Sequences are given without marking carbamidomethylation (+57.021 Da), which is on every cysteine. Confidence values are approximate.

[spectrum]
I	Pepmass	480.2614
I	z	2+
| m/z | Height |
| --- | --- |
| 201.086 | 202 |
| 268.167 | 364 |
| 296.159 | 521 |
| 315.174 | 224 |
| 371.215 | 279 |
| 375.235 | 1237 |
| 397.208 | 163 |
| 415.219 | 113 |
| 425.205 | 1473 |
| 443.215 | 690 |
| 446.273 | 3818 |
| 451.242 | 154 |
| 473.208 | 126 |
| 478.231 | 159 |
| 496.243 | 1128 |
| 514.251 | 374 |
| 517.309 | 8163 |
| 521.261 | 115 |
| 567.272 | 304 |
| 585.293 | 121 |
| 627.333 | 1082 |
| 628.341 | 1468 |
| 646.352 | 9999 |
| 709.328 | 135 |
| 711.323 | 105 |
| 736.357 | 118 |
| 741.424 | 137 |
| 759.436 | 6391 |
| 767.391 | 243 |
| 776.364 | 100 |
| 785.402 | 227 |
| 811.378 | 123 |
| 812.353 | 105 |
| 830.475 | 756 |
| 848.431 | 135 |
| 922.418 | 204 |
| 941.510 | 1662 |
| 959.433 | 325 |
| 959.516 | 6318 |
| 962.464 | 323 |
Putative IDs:
  EALEAAK(lac)R (confidence 75%)
Observed mass: 958.508 Da
Ions assigned: 201.086: b2 | 296.159: b3-H2O | 371.215: y6-H2O^2 | 375.235: y2 | 415.219: a4 | 425.205: b4-H2O | 443.215: b4 | 446.273: y3 | 496.243: b5-H2O | 514.251: b5 | 517.309: y4 | 567.272: b6-H2O | 585.293: b6 | 628.341: y5-H2O | 646.352: y5 | 741.424: y6-H2O | 759.436: y6 | 767.391: b7-H2O | 785.402: b7 | 830.475: y7 | 959.516: precursor

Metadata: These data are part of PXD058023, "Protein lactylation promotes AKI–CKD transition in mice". Organism of origin: Mus musculus. Recorded for this sample: material: kidney. Digestion of the proteins employed trypsin. Measured on timsTOF Pro. These are deconvoluted peaks, so an ion of higher charge, the precursor included, can appear at its 1+ m/z.